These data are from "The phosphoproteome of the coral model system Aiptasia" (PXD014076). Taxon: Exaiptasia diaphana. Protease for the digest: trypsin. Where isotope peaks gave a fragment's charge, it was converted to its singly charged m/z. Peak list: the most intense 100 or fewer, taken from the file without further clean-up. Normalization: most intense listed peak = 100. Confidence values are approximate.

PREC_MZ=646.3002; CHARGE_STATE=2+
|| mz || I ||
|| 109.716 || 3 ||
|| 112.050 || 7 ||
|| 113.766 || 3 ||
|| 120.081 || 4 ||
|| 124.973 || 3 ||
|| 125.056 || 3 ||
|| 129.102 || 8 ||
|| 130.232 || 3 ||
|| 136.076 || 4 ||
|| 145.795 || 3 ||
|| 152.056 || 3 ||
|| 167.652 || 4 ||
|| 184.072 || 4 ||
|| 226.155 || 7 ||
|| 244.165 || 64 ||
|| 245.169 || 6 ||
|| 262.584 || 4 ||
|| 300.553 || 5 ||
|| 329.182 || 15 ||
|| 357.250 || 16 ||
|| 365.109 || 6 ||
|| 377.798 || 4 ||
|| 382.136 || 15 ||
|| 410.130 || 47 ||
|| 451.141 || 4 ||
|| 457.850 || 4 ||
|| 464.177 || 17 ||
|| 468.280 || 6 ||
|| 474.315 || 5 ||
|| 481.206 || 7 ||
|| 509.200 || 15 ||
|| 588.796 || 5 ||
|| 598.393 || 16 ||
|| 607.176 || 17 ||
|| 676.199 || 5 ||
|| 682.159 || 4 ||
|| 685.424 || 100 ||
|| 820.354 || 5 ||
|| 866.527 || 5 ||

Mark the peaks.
[(129.102, "y1-H2O"), (226.155, "y2-H2O"), (244.165, "y2"), (245.169, "y2 isotope"), (329.182, "internal-SIQ"), (357.250, "y3"), (410.130, "b4-H3PO4"), (468.280, "y4-NH3"), (509.200, "b5-H3PO4"), (598.393, "y5"), (607.176, "b5"), (676.199, "b6-H2O"), (685.424, "y6")]

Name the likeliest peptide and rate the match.
[Gln->pyro-Glu]-QDS[Phospho]NVSIQLPK (prob. 99%)